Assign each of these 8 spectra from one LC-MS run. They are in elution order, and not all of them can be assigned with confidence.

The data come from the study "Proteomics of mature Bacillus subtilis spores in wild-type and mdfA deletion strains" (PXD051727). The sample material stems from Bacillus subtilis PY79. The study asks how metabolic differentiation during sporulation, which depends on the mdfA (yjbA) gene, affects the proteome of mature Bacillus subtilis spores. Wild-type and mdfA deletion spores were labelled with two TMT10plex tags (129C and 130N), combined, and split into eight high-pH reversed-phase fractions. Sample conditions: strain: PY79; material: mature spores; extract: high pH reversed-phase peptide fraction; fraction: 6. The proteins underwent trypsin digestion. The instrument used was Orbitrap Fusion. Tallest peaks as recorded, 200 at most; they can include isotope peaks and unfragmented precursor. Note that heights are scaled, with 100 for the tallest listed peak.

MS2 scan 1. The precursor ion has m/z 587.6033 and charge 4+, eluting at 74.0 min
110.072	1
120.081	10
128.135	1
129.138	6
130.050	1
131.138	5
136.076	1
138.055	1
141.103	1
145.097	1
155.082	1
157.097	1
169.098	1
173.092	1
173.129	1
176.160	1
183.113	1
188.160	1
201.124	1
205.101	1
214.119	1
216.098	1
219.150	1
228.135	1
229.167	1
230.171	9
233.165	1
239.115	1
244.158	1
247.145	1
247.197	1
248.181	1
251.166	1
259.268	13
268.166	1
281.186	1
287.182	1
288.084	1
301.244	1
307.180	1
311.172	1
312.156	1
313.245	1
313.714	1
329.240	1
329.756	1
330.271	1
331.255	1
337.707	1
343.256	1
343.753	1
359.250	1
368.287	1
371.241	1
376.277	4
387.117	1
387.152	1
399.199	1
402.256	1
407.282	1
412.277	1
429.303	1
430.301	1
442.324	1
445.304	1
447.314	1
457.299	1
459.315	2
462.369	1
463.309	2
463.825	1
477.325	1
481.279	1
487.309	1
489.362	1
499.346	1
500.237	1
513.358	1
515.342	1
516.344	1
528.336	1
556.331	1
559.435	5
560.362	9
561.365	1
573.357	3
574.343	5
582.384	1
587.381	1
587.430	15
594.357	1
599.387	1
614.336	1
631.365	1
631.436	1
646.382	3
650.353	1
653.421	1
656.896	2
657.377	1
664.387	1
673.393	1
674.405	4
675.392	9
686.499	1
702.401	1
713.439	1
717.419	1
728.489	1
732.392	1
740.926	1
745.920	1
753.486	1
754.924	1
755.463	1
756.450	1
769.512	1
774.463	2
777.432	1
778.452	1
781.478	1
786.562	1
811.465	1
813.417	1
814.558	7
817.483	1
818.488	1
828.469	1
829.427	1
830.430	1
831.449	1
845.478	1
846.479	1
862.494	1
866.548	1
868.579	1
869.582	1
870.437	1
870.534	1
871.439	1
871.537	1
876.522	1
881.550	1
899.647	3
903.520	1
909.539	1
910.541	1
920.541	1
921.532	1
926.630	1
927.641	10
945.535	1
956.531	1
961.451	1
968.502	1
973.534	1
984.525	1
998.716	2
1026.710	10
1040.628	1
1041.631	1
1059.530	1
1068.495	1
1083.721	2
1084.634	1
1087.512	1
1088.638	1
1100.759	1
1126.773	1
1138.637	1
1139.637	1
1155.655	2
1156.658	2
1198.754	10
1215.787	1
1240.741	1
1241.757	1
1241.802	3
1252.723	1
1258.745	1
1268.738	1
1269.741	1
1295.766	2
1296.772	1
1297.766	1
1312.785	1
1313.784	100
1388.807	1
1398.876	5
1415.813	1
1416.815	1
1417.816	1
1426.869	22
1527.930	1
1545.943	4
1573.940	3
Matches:
  [+229.1629]-K[+229.1629]VQLVGDDLFVTN[-17.0265]TK[+229.1629] [70%]
  none of these [30%]
What each peak is: 1313.784: b8, 1426.869: b9, 1198.754: b7, 1026.710: b5, 120.081: immonium F, 927.641: b4, 675.392: y4, 230.171: tag ion, 814.558: b3, 129.138: reporter ion, 559.435: a1, 574.343: y3, 1398.876: a9, 131.138: reporter ion, 376.277: y1, 1545.943: a10, 1573.940: b10, 899.647: a4, 774.463: y5, 1083.721: b6, 459.315: y2-H2O, 998.716: a5, 1295.766: b8-H2O, 201.124: VT internal, 657.377: y4-H2O, 786.562: a3, 219.150: FV-CO internal, 343.753: b2^2+, 686.499: b2, 921.532: y6, 756.450: y5-H2O, 477.325: y2, 173.129: VT-CO internal, 556.331: y3-H2O, 288.084: GDD internal, 387.152: VGDD internal, 359.250: y1-NH3, 247.145: FV internal, 228.135: VQ internal, 183.113: VT-H2O internal, 157.097: VG internal, 831.449: y13^2+, 128.135: reporter ion, 903.520: y6-H2O, 1297.766: b8-H2O 13C2, 1296.772: b8-H2O 13C

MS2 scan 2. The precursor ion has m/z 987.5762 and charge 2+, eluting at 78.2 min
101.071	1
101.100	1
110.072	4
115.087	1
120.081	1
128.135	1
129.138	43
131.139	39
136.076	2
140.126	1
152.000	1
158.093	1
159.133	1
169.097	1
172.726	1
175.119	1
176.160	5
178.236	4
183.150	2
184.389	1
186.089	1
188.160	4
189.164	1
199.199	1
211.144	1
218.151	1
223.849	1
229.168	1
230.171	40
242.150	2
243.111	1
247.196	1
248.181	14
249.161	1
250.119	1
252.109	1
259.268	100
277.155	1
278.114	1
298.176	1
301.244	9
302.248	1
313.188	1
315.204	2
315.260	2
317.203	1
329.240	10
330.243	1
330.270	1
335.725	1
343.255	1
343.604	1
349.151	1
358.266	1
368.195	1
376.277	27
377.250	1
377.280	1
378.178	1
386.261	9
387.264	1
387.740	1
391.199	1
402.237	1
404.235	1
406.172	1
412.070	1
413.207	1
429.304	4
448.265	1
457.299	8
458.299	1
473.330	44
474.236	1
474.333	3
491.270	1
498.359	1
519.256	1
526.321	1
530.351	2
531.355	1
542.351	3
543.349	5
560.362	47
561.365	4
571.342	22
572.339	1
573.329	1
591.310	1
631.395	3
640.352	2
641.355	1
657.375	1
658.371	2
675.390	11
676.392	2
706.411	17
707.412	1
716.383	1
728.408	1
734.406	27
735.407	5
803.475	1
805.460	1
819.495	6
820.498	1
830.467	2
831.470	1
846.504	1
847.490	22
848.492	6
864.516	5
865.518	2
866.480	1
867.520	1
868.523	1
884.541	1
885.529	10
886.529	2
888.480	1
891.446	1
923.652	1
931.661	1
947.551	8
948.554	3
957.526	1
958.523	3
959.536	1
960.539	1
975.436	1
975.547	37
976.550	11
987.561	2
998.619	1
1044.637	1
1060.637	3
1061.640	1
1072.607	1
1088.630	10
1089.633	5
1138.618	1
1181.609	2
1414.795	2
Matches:
  [+229.1629]-VGANYLQLPIN[+0.9840]SPK[+229.1629] as its M+1 isotope [90%]
What each peak is: 560.362: y3, 473.330: y2, 129.138: reporter ion, 230.171: tag ion, 131.139: reporter ion, 975.547: b7, 734.406: b5, 376.277: y1, 847.490: b6, 571.342: b4, 706.411: a5, 675.390: y4, 976.550: b7 13C, 1088.630: b8, 329.240: b1, 885.529: y6, 301.244: a1, 386.261: b2, 947.551: a7, 457.299: b3, 819.495: a6, 848.492: b6 13C, 1089.633: b8 13C, 543.349: a4, 735.407: b5 13C, 429.304: a3, 561.365: y3 13C, 958.523: b7-NH3, 542.351: y3-H2O, 1060.637: a8, 948.554: a7 13C, 474.333: y2 13C, 136.076: immonium Y, 830.467: b6-NH3, 676.392: y4 13C, 183.150: LP-CO internal, 242.150: LQ internal, 886.529: y6 13C, 1061.640: a8 13C, 867.520: y6-H2O, 820.498: a6 13C, 211.144: LP internal, 519.256: NYLQ internal, 707.412: a5 13C, 413.207: PIN[+0.9840]S internal, 998.619: y7, 406.172: GANY internal, 250.119: NY-CO internal, 128.135: reporter ion, 868.523: y6-H2O 13C, 101.071: immonium Q, 243.111: GAN internal, 278.114: NY internal, 391.199: NYL internal, 657.375: y4-H2O, 349.151: ANY internal, 277.155: YL internal, 358.266: a2, 249.161: YL-CO internal, 158.093: AN-CO internal, 186.089: AN internal, 377.280: y1 13C, 831.470: b6-NH3 13C, 387.264: b2 13C, 458.299: b3 13C, 330.243: b1 13C, 302.248: a1 13C

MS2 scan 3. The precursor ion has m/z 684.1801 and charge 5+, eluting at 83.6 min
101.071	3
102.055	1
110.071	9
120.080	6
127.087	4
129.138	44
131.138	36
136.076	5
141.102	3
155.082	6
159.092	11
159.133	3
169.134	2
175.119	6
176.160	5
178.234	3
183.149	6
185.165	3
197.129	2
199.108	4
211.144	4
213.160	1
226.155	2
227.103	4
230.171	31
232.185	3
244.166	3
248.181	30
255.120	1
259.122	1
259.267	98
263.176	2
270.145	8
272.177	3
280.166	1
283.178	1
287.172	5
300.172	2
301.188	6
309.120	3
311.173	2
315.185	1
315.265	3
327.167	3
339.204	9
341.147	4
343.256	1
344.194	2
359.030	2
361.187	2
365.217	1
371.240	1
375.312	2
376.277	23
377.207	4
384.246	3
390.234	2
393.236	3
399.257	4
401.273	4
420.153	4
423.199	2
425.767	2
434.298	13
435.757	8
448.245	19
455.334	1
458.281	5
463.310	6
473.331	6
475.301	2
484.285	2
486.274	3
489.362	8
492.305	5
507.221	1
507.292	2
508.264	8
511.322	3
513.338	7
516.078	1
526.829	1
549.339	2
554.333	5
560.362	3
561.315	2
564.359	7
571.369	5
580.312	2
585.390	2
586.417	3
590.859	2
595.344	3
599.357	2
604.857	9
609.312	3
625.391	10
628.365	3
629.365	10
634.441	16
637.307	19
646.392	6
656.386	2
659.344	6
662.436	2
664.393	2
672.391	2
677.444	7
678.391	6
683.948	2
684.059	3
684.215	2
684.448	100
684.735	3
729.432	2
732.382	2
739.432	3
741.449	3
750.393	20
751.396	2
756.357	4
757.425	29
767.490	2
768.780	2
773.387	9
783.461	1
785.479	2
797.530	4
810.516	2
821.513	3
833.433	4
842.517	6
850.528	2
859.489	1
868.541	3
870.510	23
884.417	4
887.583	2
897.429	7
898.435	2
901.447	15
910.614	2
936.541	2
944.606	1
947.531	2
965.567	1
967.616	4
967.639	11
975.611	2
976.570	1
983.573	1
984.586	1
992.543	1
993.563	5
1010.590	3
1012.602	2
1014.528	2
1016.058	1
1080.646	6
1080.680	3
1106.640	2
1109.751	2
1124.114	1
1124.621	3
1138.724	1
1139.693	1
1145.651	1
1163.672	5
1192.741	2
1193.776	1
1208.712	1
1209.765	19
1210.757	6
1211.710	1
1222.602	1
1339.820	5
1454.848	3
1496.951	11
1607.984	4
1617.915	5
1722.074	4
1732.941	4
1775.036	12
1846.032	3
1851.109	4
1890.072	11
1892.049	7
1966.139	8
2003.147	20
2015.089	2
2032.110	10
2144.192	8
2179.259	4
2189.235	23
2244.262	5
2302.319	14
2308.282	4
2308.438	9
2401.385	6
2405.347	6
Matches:
  [+229.1629]-M[+15.9949]APNNQLVIWLDYDK[+229.1629]GDSFK[+229.1629]K[+229.1629] as its M+2 isotope [80%]
  [+229.1629]-M[+15.9949]APNNQ[+0.9840]LVIWLDYDK[+229.1629]GDSFK[+229.1629]K[+229.1629] as its M+1 isotope [5%]
A deamidated peptide is hard to tell from a heavier isotope of the unmodified one.
What each peak is (best match): 129.138: reporter ion, 131.138: reporter ion, 230.171: tag ion, 376.277: y1, 2189.235: y12, 2003.147: y11, 448.245: b2, 901.447: b6, 2302.319: y13, 1775.036: y9, 1890.072: y10, 1496.951: y7, 159.092: immonium W, 967.639: y4, 773.387: b5, 2401.385: y14, 120.080: immonium F, 659.344: b4, 993.563: y11-NH3^2+, 136.076: immonium Y, 377.207: b1, 884.417: b6-NH3, 756.357: b5-NH3, 595.344: b4-CH4SO, 384.246: b2-CH4SO, 101.071: immonium Q, 936.541: y10-H2O^2+, 1014.528: b7, 1139.693: y6

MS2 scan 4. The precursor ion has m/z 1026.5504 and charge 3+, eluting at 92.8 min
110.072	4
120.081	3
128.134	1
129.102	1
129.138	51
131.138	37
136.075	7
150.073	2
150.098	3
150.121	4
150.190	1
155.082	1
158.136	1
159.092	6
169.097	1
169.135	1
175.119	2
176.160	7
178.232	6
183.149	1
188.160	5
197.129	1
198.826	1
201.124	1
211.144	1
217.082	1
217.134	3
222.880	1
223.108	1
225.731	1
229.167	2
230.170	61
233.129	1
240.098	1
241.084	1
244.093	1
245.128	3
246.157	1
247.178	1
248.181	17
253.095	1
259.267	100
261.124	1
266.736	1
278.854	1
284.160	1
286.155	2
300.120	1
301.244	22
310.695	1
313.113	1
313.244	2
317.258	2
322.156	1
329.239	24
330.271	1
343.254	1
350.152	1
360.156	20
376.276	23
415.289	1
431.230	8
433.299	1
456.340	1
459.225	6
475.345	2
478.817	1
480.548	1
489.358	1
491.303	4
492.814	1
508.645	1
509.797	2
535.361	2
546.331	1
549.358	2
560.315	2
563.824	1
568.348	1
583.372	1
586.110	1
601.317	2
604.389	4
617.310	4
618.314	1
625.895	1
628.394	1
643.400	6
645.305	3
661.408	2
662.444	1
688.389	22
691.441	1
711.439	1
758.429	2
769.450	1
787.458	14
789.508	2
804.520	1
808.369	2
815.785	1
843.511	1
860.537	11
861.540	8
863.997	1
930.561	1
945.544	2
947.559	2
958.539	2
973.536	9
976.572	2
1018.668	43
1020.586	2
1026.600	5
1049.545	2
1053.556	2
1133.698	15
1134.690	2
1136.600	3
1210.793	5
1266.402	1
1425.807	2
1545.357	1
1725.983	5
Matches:
  [+229.1629]-VPFDVWYSETSLYQN[+0.9840]GK[+229.1629]IDK[+229.1629] [99%]
What each peak is: 230.170: tag ion, 129.138: reporter ion, 1018.668: y5, 131.138: reporter ion, 329.239: b1, 376.276: y1, 688.389: b4, 301.244: a1, 360.156: PFD internal, 1133.698: y6, 787.458: b5, 973.536: b6, 136.075: immonium Y, 459.225: PFDV internal, 159.092: immonium W, 643.400: N[+0.9840]GK[+229.1629]I internal, 1725.983: y11, 604.389: y3, 491.303: y2, 645.305: PFDVW internal, 120.081: immonium F, 1136.600: b7, 808.369: PFDVWY internal, 945.544: a6, 128.134: reporter ion, 769.450: y9^2+, 246.157: y2^2+

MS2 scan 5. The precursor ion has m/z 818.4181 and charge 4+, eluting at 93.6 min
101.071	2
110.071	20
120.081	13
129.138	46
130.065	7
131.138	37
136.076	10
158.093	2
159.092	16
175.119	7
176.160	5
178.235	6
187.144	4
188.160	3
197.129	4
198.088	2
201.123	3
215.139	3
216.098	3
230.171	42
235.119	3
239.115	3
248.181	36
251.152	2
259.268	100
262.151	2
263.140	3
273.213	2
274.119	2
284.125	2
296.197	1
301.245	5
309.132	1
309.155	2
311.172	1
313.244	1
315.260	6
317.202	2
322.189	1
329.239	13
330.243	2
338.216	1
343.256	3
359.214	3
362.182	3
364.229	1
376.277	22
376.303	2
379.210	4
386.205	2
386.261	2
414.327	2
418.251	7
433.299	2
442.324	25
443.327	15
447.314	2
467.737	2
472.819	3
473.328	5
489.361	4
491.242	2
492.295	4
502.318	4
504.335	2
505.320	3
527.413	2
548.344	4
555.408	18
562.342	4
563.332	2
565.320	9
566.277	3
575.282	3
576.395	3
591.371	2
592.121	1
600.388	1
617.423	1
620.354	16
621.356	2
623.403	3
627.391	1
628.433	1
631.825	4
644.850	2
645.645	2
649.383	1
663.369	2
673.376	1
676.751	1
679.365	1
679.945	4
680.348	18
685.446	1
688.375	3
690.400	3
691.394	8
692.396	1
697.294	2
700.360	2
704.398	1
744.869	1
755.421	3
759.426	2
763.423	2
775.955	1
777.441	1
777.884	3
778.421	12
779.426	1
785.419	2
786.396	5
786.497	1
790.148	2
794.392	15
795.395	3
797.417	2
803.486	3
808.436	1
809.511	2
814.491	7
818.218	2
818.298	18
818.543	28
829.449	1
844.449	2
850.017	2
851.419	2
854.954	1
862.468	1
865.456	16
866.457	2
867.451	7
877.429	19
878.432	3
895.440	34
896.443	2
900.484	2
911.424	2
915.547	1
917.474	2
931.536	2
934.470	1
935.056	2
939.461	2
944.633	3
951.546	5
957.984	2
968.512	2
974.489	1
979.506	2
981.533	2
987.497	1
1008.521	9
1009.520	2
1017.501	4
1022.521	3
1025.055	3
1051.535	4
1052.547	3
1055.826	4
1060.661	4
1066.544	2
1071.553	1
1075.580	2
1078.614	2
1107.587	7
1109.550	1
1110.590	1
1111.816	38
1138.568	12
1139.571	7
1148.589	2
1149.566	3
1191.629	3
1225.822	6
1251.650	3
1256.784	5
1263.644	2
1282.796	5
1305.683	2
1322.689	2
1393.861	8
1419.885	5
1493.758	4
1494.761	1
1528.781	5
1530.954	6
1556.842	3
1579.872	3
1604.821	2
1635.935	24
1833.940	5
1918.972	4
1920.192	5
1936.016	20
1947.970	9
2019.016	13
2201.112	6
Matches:
  [+229.1629]-STFN[+0.9840]NTIVTITDTHGNAISWSSAGALGFR as its M+2 isotope [90%]
What each peak is: 129.138: reporter ion, 230.171: tag ion, 131.138: reporter ion, 895.440: b6, 110.071: immonium H, 877.429: b6-H2O, 680.348: b4, 865.456: y9, 159.092: immonium W, 620.354: y6, 794.392: b5, 120.081: immonium F, 778.421: y8, 1138.568: y11, 1008.521: b7, 565.320: b3, 691.394: y7, 175.119: y1, 1139.571: y11 13C, 418.251: b2, 1107.587: b8, 2201.112: b19-NH3, 492.295: y4, 1493.758: y15, 379.210: y3, 1051.535: y10, 795.395: b5 13C, 878.432: b6-H2O 13C, 216.098: SAG internal, 1251.650: y12, 362.182: y3-NH3, 866.457: y9 13C, 1322.689: y13, 1009.520: b7 13C, 158.093: y1-NH3, 386.205: NAIS internal, 198.088: SAG-H2O internal, 317.202: b1, 563.332: y5, 621.356: y6 13C, 896.443: b6 13C, 692.396: y7 13C, 1494.761: y15 13C, 309.132: HGN internal, 779.426: y8 13C, 322.189: y2

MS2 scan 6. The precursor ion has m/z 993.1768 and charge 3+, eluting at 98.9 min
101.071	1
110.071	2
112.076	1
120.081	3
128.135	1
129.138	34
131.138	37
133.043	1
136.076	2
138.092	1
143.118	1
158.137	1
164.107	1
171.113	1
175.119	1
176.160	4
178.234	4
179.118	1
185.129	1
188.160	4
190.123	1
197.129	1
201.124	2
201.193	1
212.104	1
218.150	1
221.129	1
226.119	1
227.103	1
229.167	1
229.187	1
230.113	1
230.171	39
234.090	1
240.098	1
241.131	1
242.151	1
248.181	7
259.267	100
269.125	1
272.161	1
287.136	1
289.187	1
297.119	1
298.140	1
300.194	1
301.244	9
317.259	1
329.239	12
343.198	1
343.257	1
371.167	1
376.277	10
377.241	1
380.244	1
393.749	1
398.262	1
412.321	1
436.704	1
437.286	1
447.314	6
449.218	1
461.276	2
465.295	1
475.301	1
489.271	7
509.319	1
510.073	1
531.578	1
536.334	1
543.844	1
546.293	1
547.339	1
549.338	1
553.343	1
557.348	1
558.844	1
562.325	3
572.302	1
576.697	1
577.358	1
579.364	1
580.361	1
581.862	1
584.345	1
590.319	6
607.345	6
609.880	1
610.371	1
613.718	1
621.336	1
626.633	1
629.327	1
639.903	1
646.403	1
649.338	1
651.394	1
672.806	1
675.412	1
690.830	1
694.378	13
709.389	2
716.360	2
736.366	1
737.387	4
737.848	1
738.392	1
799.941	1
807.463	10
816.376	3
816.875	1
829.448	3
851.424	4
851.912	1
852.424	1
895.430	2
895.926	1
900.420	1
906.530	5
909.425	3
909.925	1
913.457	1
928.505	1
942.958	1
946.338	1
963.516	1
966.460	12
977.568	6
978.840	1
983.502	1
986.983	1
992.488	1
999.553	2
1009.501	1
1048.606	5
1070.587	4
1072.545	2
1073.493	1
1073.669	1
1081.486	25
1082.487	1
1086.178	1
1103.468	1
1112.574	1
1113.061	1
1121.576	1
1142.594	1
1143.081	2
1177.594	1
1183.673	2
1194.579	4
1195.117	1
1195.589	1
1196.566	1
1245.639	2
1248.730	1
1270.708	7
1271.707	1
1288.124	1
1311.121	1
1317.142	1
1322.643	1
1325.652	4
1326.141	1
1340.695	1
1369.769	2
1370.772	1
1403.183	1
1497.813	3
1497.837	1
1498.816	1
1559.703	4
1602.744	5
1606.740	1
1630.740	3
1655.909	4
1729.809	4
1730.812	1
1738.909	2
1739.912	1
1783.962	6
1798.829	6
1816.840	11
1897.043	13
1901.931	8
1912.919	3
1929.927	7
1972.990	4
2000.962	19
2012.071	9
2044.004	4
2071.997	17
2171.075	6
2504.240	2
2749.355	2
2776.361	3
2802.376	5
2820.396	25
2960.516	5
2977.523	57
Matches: unknown

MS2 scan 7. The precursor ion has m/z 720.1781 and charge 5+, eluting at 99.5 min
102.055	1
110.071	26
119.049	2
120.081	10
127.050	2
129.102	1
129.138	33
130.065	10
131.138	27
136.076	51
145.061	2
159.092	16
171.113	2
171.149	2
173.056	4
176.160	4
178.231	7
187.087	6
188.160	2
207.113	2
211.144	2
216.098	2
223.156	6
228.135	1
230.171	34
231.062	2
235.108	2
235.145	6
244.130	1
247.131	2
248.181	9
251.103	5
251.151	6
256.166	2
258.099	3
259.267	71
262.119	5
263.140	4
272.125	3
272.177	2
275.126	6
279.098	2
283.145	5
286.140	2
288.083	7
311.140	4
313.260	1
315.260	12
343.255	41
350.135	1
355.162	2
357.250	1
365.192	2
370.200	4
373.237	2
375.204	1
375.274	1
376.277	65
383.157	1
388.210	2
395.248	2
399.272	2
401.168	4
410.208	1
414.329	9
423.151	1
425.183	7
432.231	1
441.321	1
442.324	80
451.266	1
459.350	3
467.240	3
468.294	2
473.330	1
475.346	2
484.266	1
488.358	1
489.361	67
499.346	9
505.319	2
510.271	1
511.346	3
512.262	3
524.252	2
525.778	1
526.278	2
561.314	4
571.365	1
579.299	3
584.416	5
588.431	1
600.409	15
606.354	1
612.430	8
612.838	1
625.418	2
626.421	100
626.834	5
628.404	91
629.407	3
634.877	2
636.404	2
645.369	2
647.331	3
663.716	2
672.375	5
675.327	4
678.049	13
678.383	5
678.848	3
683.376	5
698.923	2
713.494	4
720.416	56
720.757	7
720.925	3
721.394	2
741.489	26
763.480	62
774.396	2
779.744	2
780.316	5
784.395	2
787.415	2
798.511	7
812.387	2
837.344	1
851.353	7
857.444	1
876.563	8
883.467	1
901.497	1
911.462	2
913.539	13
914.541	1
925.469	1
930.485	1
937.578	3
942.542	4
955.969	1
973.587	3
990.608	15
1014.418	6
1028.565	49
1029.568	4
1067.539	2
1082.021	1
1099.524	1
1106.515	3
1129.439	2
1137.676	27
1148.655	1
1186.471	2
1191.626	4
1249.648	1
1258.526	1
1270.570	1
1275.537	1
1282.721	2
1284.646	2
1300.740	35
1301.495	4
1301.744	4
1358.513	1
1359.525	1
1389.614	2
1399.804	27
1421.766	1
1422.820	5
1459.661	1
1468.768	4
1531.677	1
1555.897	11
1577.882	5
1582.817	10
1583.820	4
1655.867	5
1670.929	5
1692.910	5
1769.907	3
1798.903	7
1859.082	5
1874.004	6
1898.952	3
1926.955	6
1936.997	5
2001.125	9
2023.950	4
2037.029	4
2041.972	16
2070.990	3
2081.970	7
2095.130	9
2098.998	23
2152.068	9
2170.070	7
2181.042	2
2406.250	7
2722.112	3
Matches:
  [+229.1629]-LVWLGDDYAALNTNEDGVVYFNIHHIK[+229.1629] plus a sodium ion in place of a proton (+21.982 Da), site not determined [90%]
What each peak is: 626.421: y3, 628.404: b3, 442.324: b2, 489.361: y2, 376.277: y1, 763.480: y4, 136.076: immonium Y, 1028.565: b7, 343.255: b1, 1300.740: y8, 230.171: tag ion, 129.138: reporter ion, 1137.676: y7, 131.138: reporter ion, 1399.804: y9, 110.071: immonium H, 741.489: b4, 2098.998: b17, 2041.972: b16, 159.092: immonium W, 600.409: a3, 990.608: y6, 913.539: b6, 315.260: a1, 1555.897: y11, 120.081: immonium F, 414.329: a2, 876.563: y5, 425.183: YFN internal, 2081.970: b17-NH3, 288.083: GDD internal, 798.511: b5, 2406.250: y19, 275.126: HH internal, 251.151: IH internal, 223.156: IH-CO internal, 235.145: VY-CO internal, 1926.955: b15, 251.103: DY-CO internal, 283.145: YF-CO internal, 262.119: FN internal, 1670.929: y12, 2037.029: y15, 173.056: GD internal, 263.140: VY internal, 1029.568: b7 13C, 311.140: YF internal, 1301.744: y8 13C, 713.494: a4, 1191.626: b8, 2023.950: b16-H2O, 401.168: LGDD internal, 1898.952: a15, 2070.990: a17, 272.125: DGV internal, 629.407: b3 13C, 512.262: FNIH internal, 973.587: y6-NH3, 247.131: HH-CO internal, 216.098: NT internal, 524.252: VYFN internal, 235.108: YA internal, 286.140: LGD internal, 1067.539: y16-NH3^2+, 388.210: IHH internal, 171.113: LG internal, 207.113: YA-CO internal, 279.098: DY internal, 231.062: DD internal, 365.192: NIH internal, 256.166: AAL internal, 2181.042: b18-NH3, 145.061: GD-CO internal, 228.135: LN internal, 410.208: VYF internal, 375.204: FNI internal, 350.135: DYA internal, 423.151: E[+21.9819]DGV internal, 914.541: b6 13C

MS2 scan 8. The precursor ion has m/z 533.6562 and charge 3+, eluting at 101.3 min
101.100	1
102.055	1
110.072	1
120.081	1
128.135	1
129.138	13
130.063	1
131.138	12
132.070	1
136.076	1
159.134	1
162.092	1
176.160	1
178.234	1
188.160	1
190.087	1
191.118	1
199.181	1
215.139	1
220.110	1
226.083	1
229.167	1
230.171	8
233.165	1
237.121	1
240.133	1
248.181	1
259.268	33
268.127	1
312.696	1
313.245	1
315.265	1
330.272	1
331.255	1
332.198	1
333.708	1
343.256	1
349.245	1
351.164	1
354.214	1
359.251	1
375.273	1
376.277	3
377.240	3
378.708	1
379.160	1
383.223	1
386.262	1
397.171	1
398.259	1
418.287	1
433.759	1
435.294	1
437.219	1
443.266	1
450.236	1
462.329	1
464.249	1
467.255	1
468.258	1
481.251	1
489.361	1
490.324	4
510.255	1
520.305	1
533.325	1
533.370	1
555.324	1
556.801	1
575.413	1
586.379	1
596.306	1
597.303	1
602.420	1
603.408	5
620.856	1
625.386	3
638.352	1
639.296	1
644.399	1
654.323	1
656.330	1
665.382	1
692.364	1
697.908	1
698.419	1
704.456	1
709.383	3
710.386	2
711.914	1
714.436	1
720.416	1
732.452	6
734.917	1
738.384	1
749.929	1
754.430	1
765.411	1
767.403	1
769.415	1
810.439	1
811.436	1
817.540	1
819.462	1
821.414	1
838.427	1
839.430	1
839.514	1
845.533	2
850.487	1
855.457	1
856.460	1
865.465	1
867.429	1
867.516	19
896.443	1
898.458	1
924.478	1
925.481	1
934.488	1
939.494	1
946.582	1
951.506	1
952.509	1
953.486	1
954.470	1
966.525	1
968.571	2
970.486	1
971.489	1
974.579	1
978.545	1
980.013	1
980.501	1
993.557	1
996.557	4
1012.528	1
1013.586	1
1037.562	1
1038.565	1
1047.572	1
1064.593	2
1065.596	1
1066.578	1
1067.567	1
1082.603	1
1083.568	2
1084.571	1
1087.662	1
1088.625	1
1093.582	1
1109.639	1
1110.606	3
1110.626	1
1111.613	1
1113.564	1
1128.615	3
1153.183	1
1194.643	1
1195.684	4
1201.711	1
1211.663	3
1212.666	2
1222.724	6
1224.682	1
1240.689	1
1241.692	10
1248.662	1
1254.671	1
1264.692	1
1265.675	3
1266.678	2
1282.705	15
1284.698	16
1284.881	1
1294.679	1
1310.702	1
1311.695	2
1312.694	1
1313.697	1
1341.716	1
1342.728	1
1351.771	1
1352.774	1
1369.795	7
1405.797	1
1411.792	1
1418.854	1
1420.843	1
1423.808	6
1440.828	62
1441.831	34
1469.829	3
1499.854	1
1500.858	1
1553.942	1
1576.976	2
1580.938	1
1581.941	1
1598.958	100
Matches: unknown